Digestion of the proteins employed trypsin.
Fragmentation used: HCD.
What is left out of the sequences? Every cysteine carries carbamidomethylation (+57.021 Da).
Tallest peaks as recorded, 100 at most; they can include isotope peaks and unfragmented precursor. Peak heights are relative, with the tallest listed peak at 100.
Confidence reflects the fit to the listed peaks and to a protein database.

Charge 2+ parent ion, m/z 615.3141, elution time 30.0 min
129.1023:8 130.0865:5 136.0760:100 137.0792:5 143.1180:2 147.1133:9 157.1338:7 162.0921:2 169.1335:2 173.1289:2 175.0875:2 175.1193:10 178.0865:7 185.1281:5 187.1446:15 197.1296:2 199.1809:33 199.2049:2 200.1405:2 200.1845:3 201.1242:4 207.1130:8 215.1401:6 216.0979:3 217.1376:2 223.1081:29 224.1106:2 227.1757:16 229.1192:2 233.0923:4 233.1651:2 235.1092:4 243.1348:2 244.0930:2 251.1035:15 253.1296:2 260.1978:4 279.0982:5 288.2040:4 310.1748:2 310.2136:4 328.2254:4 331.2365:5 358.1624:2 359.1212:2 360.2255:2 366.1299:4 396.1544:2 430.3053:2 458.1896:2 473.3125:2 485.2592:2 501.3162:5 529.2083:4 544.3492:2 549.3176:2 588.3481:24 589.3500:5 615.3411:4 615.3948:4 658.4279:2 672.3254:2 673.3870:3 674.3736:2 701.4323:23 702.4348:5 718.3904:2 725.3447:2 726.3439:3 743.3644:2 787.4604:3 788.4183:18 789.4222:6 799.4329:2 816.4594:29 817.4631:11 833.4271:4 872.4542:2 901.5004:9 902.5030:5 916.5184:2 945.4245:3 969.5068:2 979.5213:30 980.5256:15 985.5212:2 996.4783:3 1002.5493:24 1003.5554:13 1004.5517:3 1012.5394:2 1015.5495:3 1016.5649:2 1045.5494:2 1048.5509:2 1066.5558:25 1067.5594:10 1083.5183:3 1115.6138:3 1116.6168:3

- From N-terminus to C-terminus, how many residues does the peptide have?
  A total of 10 residues.

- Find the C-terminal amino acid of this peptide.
  Arginine, written R.

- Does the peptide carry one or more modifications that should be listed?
  No modifications to list.

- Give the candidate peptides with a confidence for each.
  YSYDLSNVIR (prob. 99%)

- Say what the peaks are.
    175.1193 y1
  288.2040 y2
  501.3162 y4
  588.3481 y5
  701.4323 y6
  816.4594 y7
  979.5213 y8
  1066.5558 y9
  251.1035 b2
  799.4329 y7-17
  1048.5509 y9-18
  233.0923 b2-18
  396.1544 b3-18
  223.1081 a2
  173.1289 internal LS-28
  201.1242 internal LS
  229.1192 internal DL
  279.0982 internal YD
  366.1299 internal SYD
  136.0760 Y immonium
  137.0792 Y immonium 13C
  224.1106 a2 13C
  589.3500 y5 13C
  702.4348 y6 13C
  817.4631 y7 13C
  980.5256 y8 13C
  1067.5594 y9 13C
Apparently also in the isolation window: FSYDNMLNVK/2 at m/z 615.80, with y1 147.1133, b2 235.1092, y3 360.2255, y4 473.3125, y6 718.3904, y8 996.4783, y9 1083.5183